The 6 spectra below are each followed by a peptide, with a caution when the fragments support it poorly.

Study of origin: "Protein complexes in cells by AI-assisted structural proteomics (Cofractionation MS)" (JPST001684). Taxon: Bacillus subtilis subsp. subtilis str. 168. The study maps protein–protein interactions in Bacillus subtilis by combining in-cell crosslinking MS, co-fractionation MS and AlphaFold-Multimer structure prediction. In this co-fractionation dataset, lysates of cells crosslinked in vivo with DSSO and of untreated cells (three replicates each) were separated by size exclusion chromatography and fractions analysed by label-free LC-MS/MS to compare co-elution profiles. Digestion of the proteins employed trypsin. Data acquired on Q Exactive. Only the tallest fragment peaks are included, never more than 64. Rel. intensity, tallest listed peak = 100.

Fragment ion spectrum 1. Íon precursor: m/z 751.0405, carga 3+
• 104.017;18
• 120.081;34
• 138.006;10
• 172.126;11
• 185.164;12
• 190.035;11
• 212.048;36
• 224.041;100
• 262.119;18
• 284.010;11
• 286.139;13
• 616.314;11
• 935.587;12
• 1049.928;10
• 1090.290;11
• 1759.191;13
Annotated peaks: no ion series assigned
What it could be: none found

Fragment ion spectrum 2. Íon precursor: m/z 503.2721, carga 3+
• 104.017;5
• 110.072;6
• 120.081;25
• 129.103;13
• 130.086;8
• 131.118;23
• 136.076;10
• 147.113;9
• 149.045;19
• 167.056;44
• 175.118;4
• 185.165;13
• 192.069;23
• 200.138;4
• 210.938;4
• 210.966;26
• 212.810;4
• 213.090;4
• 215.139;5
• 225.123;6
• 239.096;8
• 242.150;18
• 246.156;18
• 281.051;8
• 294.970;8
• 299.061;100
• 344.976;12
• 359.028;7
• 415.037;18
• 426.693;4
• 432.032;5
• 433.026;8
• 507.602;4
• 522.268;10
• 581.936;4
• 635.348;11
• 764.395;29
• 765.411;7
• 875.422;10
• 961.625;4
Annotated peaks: no ion series assigned
What it could be: none found

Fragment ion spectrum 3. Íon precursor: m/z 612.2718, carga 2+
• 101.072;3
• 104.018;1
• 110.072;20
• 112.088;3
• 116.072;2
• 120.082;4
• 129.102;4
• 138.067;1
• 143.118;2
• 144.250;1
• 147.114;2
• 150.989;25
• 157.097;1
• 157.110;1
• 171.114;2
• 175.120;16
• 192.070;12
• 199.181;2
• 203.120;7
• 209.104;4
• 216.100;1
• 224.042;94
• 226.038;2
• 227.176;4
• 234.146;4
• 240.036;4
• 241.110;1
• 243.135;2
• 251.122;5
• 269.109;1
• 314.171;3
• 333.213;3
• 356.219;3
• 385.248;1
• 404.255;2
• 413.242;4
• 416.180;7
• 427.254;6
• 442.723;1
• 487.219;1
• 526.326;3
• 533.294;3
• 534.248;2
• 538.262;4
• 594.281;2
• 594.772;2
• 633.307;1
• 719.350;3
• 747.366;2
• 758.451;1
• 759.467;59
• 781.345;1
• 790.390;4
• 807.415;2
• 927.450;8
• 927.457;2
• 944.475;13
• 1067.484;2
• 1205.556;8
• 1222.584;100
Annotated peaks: no ion series assigned
What it could be: no reliable match

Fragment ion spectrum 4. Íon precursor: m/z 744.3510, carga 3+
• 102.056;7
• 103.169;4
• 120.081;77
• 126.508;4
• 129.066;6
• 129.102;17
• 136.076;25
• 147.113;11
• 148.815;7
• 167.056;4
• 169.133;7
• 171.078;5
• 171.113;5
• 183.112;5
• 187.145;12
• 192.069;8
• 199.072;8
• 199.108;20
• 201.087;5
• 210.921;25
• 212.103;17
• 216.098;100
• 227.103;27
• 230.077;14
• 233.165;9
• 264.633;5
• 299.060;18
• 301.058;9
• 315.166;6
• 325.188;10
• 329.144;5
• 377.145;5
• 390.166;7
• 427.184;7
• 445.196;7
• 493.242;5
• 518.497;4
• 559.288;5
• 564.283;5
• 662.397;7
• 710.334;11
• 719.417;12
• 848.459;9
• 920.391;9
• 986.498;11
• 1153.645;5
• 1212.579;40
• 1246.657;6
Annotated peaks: no ion series assigned
What it could be: none found

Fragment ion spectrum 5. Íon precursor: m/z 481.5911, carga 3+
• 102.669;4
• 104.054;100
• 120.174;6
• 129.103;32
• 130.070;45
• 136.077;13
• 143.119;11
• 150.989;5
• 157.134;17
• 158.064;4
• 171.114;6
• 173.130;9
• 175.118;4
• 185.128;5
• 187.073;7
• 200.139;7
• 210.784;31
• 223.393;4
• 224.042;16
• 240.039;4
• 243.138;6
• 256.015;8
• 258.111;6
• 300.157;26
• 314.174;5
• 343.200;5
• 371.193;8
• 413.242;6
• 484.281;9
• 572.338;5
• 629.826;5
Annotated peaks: [(175.118, "y1"), (629.826, "y12++"), (185.128, "b2"), (300.157, "b3"), (371.193, "b4"), (484.281, "b5"), (157.134, "a2"), (343.200, "a4")]
What it could be:
* AIDALGNSQPLTSR (70%)

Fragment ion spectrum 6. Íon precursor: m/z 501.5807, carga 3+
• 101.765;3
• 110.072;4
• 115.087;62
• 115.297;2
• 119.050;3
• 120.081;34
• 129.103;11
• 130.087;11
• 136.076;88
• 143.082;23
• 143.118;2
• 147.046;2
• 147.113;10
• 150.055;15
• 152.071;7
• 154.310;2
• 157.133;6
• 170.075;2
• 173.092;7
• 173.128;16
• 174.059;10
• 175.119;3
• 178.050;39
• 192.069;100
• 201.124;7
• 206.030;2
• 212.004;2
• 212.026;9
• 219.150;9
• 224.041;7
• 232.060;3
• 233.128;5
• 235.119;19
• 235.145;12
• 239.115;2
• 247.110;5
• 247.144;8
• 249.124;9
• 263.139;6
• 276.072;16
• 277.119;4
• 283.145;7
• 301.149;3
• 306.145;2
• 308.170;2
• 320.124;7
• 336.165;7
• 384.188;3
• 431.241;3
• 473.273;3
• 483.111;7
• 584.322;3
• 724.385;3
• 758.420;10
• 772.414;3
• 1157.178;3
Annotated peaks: no ion series assigned
What it could be: no peptide assigned